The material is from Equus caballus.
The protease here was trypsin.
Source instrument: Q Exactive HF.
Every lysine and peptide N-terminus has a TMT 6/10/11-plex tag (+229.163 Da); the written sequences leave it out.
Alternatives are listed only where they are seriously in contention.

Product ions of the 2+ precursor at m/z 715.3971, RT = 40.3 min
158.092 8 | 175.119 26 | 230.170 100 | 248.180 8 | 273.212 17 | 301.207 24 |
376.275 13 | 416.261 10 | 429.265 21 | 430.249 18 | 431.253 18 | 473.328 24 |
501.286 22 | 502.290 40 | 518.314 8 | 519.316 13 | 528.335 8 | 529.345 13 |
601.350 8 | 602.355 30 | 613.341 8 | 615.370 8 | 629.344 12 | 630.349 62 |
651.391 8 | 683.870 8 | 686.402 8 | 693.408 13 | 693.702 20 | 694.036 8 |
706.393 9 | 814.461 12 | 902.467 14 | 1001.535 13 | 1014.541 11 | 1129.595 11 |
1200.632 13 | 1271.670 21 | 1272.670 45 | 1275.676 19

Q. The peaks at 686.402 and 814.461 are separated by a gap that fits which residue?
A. It works out to 128.059, which fits glutamine (Q) (residue mass 128.059).

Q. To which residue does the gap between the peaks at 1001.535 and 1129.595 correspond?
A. Gap of 128.060 observed, consistent with residue mass 128.059 for glutamine (Q).

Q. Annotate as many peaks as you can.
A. 175.119 is y1, 416.261 is y3, 902.467 is y8, 1001.535 is y9, 1129.595 is y10, 301.207 is b1, 429.265 is b2, 528.335 is b3, 615.370 is b4, 686.402 is b5, 814.461 is b6, 1014.541 is b8, 158.092 is y1-NH3, 273.212 is a1, 706.393 is p-H2O^2, 230.170 is intact tag

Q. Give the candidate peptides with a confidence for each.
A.
- AQVSAQAEQLR (confidence 0.99)

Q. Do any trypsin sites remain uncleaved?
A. No, none.

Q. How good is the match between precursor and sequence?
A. Computed m/z 715.4017, giving -6.4 ppm error.